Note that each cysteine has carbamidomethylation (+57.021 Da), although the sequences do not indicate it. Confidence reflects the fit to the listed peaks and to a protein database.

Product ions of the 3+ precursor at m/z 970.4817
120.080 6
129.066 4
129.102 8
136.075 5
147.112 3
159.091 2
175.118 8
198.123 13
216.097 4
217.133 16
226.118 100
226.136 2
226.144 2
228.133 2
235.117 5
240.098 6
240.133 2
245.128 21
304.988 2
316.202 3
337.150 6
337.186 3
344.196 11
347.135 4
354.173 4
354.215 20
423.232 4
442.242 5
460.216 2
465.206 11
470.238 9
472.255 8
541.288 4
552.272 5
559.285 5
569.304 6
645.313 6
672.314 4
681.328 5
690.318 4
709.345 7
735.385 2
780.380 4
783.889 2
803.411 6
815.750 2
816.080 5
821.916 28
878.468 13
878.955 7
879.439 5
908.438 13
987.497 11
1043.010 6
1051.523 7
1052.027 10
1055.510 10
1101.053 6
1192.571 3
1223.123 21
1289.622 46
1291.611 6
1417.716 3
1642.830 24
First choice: (pyro)-QQPQPFVQSMLPQKPHFGAVEETFR (confident, 99%)
Mods: cyclisation to pyroglutamate on the N-terminus | Elemental formula: C133H197N35O37S | Calculated monoisotopic mass: 2908.4330 Da | Matched intensity: 85% | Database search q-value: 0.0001
Peak labels:
mz,ion
175.12,y1
423.23,y3
552.27,y4
681.33,y5
780.38,y6
908.44,y8
1055.51,y9
1192.57,y10
1289.62,y11
645.31,y11^2+
1417.72,y12
1642.83,y14
821.92,y14^2+
878.47,y15^2+
987.50,y17^2+
1051.52,y18^2+
1101.05,y19^2+
1223.12,y21^2+
240.10,b2
337.15,b3
465.21,b4
1043.01,y18-17^2+
129.07,int GA
198.12,int QP-28
216.10,int QS
217.13,int PF-28
226.12,int QP
228.13,int VQ
235.12,int PH
245.13,int PF
344.20,int PFV
347.14,int QSM
354.17,int QPQ
354.22,int PQK
470.24,int PQPF
472.26,int QPFV
559.29,int PFVQS
569.30,int PQPFV
735.39,int PQKPHF
120.08,Imm-F
1052.03,y18^2+ iso1

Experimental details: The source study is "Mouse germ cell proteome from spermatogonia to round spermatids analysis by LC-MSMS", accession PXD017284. Species: Mus musculus. The sample: material: male germ cells; fraction: fraction 5. Peptides were produced with trypsin as the protease. MS/MS on Q Exactive HF, fragmentation by HCD.